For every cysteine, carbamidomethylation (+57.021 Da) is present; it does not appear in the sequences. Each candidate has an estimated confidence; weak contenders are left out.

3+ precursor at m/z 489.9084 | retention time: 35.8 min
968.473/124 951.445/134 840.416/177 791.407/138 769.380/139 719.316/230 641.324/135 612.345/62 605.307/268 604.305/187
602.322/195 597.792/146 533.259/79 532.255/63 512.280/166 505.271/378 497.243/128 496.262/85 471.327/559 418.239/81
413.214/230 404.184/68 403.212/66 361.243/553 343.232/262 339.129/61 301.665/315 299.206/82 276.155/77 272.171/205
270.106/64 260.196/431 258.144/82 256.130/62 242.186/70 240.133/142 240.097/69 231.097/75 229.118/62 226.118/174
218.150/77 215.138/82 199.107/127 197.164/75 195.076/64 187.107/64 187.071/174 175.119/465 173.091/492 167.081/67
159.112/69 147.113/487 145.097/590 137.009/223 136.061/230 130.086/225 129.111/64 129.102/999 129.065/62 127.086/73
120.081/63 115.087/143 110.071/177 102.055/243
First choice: TATPQEAQEVHEK
Confidence in the match: 0.99
Modified residues: none
Elemental formula: C61H98N18O24
Calculated mass: 1466.7001 Da
Cleavages seen: 9 of 12
Species: Macaca mulatta
Precursor neutral mass: 1466.703 Da
Order not shown by the fragments: T1-A2, P4-E6
Peak annotations:
968.473/124 [unassigned] 951.445/134 [y8-H2O] 840.416/177 [y7] 791.407/138 [unassigned] 769.380/139 [y6] 719.316/230 [unassigned] 641.324/135 [y5] 612.345/62 [unassigned] 605.307/268 [unassigned] 604.305/187 [unassigned]
602.322/195 [unassigned] 597.792/146 [y10++] 533.259/79 [unassigned] 532.255/63 [unassigned] 512.280/166 [y4] 505.271/378 [unassigned] 497.243/128 [unassigned] 496.262/85 [unassigned] 471.327/559 [unassigned] 418.239/81 [unassigned]
413.214/230 [y3] 404.184/68 [unassigned] 403.212/66 [unassigned] 361.243/553 [unassigned] 343.232/262 [unassigned] 339.129/61 [unassigned] 301.665/315 [unassigned] 299.206/82 [unassigned] 276.155/77 [y2] 272.171/205 [unassigned]
270.106/64 [unassigned] 260.196/431 [unassigned] 258.144/82 [y2-H2O] 256.130/62 [b3-H2O] 242.186/70 [unassigned] 240.133/142 [unassigned] 240.097/69 [unassigned] 231.097/75 [unassigned] 229.118/62 [unassigned] 226.118/174 [unassigned]
218.150/77 [unassigned] 215.138/82 [unassigned] 199.107/127 [unassigned] 197.164/75 [unassigned] 195.076/64 [unassigned] 187.107/64 [unassigned] 187.071/174 [unassigned] 175.119/465 [unassigned] 173.091/492 [b2] 167.081/67 [unassigned]
159.112/69 [unassigned] 147.113/487 [y1] 145.097/590 [a2] 137.009/223 [unassigned] 136.061/230 [unassigned] 130.086/225 [y1-NH3] 129.111/64 [unassigned] 129.102/999 [y1-H2O] 129.065/62 [unassigned] 127.086/73 [unassigned]
120.081/63 [unassigned] 115.087/143 [unassigned] 110.071/177 [Imm-H] 102.055/243 [Imm-E]

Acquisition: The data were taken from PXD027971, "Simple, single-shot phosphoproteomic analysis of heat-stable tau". The study covers Macaca mulatta and Rattus norvegicus. Sample conditions: material: dorsolateral prefrontal cortex; time: 28.6 years of age; age group: aged; extract: heat-stable fraction, total lysate (unenriched). Protease: trypsin. The instrument in this experiment was Q Exactive.